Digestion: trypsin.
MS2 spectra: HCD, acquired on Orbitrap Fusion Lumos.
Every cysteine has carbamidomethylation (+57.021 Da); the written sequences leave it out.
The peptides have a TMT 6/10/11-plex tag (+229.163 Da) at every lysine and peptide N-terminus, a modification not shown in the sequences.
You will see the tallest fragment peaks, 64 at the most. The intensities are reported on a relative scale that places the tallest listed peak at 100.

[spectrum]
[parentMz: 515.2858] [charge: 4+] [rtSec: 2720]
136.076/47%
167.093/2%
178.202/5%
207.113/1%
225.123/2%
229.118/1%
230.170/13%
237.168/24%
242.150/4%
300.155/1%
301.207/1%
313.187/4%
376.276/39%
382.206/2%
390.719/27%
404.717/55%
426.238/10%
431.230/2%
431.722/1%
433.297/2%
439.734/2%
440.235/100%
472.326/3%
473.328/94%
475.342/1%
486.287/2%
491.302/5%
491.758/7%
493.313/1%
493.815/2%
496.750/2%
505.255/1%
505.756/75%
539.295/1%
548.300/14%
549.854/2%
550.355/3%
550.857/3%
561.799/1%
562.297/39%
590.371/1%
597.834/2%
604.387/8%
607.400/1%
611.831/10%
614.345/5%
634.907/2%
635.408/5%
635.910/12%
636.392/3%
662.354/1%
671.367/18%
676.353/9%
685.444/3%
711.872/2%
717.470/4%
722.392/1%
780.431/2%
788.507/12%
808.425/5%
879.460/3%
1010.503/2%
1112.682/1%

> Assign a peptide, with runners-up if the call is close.
AAGGQGHAMIVEAYPK (confidence 99%)

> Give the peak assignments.
440.235 = b_8^2, 473.328 = y_2, 505.756 = b_9^2, 404.717 = b_7^2, 136.076 = Imm-Y, 376.276 = y_1, 562.297 = b_10^2, 237.168 = y_2^2, 671.367 = b_6, 230.170 = tag ion, 611.831 = b_11^2, 676.353 = b_12^2, 614.345 = b_5, 808.425 = b_7, 879.460 = b_8, 636.392 = y_3, 780.431 = a_7, 431.230 = b_8-H2O^2, 1010.503 = b_9, 711.872 = b_13^2, 496.750 = b_9-H2O^2, 486.287 = b_4, 431.722 = b_8-NH3^2, 301.207 = b_1, 229.118 = int VE, 300.155 = int VEA

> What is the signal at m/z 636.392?
m/z 636.392 = y_3; the last 3 residues (YPK), charge 1+.